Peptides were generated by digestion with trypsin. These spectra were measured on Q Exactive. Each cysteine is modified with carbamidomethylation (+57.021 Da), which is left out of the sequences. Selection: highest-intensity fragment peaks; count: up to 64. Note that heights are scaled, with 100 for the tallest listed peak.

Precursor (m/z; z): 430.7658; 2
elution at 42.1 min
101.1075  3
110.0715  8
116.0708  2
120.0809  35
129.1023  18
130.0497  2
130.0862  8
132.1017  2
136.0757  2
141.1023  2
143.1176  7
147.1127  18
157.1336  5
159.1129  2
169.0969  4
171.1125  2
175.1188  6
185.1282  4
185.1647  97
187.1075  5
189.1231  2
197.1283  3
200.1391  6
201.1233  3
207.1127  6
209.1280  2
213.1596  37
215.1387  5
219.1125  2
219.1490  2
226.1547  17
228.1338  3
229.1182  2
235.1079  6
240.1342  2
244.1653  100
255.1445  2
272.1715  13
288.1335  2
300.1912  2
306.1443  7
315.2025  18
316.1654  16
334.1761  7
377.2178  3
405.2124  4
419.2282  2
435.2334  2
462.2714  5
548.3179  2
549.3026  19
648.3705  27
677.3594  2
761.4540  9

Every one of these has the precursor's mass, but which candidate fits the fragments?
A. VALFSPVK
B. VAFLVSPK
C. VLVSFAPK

C fits best.

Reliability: 99%
Annotation:
101.1075	imm(K)
120.0809	imm(F)
129.1023	y1-H2O
130.0862	y1-NH3
141.1023	int. AP-CO
147.1127	y1
159.1129	int. VS-CO
169.0969	int. AP
185.1647	a2
187.1075	int. VS
207.1127	int. SF-CO
213.1596	b2
219.1125	int. FA
226.1547	y2-H2O
235.1079	int. SF
244.1653	y2
288.1335	int. SFA-H2O
300.1912	int. LVS
306.1443	int. SFA
315.2025	y3
316.1654	int. FAP
334.1761	int. VSF
405.2124	int. VSFA
462.2714	y4
549.3026	y5
648.3705	y6
761.4540	y7